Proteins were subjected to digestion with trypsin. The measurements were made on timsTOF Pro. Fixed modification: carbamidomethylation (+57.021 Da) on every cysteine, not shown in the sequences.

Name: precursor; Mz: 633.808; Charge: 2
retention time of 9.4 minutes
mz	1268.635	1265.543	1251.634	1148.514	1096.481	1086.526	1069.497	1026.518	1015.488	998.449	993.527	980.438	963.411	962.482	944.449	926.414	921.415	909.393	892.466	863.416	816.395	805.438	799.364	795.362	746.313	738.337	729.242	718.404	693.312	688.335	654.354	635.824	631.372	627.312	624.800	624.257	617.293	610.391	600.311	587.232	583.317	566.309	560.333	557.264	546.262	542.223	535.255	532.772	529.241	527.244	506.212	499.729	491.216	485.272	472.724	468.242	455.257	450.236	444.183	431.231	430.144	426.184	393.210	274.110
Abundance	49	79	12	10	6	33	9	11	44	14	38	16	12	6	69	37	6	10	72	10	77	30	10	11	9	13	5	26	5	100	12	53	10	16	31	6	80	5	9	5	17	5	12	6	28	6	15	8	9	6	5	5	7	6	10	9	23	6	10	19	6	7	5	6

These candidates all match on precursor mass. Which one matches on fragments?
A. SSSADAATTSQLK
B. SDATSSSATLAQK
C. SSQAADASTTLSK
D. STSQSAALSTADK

(B)
Compare the matched b and y ions: 0 for A, 7 for B, 0 for C and 1 for D.

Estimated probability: 99%
Matched peaks: 532.772 (y11++), 560.333 (y5), 624.800 (prec-H2O++), 631.372 (y6), 718.404 (y7), 805.438 (y8), 892.466 (y9), 921.415 (b10), 993.527 (y10)